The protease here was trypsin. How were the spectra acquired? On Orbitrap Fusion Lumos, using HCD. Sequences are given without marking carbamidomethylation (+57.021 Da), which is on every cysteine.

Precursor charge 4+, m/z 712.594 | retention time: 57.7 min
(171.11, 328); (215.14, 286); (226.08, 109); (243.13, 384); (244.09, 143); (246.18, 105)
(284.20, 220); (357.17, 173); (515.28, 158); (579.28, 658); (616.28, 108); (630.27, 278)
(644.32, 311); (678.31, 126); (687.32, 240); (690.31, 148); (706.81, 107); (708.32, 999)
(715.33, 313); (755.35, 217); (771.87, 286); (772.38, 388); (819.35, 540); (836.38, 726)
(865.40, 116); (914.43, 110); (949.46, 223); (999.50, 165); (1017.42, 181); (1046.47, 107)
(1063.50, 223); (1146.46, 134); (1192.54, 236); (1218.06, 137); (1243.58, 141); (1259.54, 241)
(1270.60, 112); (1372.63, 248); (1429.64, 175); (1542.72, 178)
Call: AVIESENSAERDQLLENLQEGM(+15.99)EVK (near certain, 99%)
Formula: C117H195N33O47S | Calculated mass: 2846.3604 Da | Bond coverage: 12 of 24 | Observed mass: 2846.347 Da | Residues the ladder does not order: A1-V2, S5-Q13, G21-E23, V24-K25
Peak labels:
246.18,y(2)
579.28,y(5)
708.32,y(6)
836.38,y(7)
949.46,y(8)
1063.50,y(9)
1192.54,y(10)
1218.06,y(21)(2+)
171.11,b(2)
284.20,b(3)
1429.64,b(13)
715.33,b(13)(2+)
1542.72,b(14)
771.87,b(14)(2+)
515.28,y(5)-CH4SO
644.32,y(6)-CH4SO
690.31,y(6)-H2O
772.38,y(7)-CH4SO
819.35,y(7)-NH3
999.50,y(9)-CH4SO
1046.47,y(9)-NH3
706.81,b(13)-NH3(2+)
215.14,int IE-CO
226.08,int EN-H2O
243.13,int IE
244.09,int EN
357.17,int DQL